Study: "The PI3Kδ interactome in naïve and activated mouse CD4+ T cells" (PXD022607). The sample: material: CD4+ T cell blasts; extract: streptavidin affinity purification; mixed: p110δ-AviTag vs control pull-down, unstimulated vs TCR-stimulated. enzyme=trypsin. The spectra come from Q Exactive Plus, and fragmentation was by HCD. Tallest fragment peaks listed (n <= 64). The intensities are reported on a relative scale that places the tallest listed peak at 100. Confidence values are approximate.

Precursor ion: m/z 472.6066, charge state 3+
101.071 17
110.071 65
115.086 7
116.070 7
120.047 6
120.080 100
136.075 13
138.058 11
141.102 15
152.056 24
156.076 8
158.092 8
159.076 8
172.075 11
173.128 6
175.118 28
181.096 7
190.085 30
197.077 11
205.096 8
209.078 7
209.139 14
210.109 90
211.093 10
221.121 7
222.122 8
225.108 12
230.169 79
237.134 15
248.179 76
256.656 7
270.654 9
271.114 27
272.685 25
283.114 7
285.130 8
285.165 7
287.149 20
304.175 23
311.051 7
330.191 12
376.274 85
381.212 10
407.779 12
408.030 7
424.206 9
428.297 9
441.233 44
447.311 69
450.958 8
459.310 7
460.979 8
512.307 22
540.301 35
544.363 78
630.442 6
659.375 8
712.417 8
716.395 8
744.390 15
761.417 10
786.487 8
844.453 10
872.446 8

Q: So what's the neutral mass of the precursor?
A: Neutral mass: 1414.798 Da; formula: (m/z − 1.00728) × 3.

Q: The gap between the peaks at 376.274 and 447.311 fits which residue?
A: Gap of 71.037 observed, consistent with residue mass 71.037 for alanine (A).

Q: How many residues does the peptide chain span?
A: 10 amino acid residues.

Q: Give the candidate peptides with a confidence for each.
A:
- FRHVFGQPAK[TMT6plex] (0.99)

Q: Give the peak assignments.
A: 376.274 -> y(1) | 447.311 -> y(2) | 544.363 -> y(3) | 272.685 -> y(3)²⁺ | 304.175 -> b(2) | 441.233 -> b(3) | 221.121 -> b(3)²⁺ | 540.301 -> b(4) | 270.654 -> b(4)²⁺ | 744.390 -> b(6) | 872.446 -> b(7) | 712.417 -> y(5)-NH3 | 287.149 -> b(2)-NH3 | 424.206 -> b(3)-NH3 | 512.307 -> a(4) | 716.395 -> a(6) | 844.453 -> a(7) | 205.096 -> internal-FG | 209.139 -> internal-HV-CO | 237.134 -> internal-HV | 101.071 -> Imm-Q | 110.071 -> Imm-H | 120.080 -> Imm-F | 230.169 -> intact tag

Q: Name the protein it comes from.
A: Coronin-1A (Coro1a, O89053), residues 11 to 20.

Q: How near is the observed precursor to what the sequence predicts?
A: The calculated value is m/z 472.6085, and the resulting error is -4.0 ppm.